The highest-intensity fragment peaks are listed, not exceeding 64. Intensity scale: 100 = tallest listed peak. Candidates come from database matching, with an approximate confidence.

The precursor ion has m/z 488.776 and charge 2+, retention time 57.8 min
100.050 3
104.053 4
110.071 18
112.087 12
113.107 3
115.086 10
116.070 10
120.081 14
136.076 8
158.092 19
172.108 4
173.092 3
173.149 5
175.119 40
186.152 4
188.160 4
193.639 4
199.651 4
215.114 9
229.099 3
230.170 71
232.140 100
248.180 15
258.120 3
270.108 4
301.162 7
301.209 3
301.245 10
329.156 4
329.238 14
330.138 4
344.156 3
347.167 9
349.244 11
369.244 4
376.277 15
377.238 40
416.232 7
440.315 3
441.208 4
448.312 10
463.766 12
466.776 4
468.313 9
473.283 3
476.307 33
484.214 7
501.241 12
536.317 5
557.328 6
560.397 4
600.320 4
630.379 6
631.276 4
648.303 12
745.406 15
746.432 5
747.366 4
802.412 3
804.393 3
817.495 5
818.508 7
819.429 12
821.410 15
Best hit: [+229.1629]-FVPGN[+0.9840]GR 99%
Modified residues: a TMT 6/10/11-plex tag on the N-terminus and deamidation on N5 | Elemental formula: C41[13C]4H70N11[15N]O12 | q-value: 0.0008 | Protein's organism: Bos taurus | Measured neutral mass: 975.537 Da | Stretches of unproven order: P3-G4
Fragment ions:
100.050 3 unknown
104.053 4 unknown
110.071 18 unknown
112.087 12 immonium R-NH3
113.107 3 unknown
115.086 10 unknown
116.070 10 unknown
120.081 14 immonium F
136.076 8 unknown
158.092 19 y1-NH3
172.108 4 unknown
173.092 3 unknown
173.149 5 unknown
175.119 40 y1
186.152 4 unknown
188.160 4 unknown
193.639 4 unknown
199.651 4 unknown
215.114 9 y2-NH3
229.099 3 unknown
230.170 71 whole tag
232.140 100 y2
248.180 15 unknown
258.120 3 unknown
270.108 4 int. PGN[+0.9840]
301.162 7 unknown
301.209 3 unknown
301.245 10 unknown
329.156 4 y3-H2O
329.238 14 unknown
330.138 4 y3-NH3
344.156 3 unknown
347.167 9 y3
349.244 11 a1
369.244 4 unknown
376.277 15 unknown
377.238 40 b1
416.232 7 unknown
440.315 3 unknown
441.208 4 unknown
448.312 10 a2
463.766 12 unknown
466.776 4 unknown
468.313 9 unknown
473.283 3 unknown
476.307 33 b2
484.214 7 y5-NH3
501.241 12 y5
536.317 5 unknown
557.328 6 unknown
560.397 4 unknown
600.320 4 unknown
630.379 6 b4
631.276 4 unknown
648.303 12 unknown
745.406 15 b5
746.432 5 unknown
747.366 4 unknown
802.412 3 unknown
804.393 3 unknown
817.495 5 unknown
818.508 7 unknown
819.429 12 unknown
821.410 15 unknown

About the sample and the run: The sample was obtained from Bos taurus. Digestion protease: trypsin. MS instrument: Q Exactive.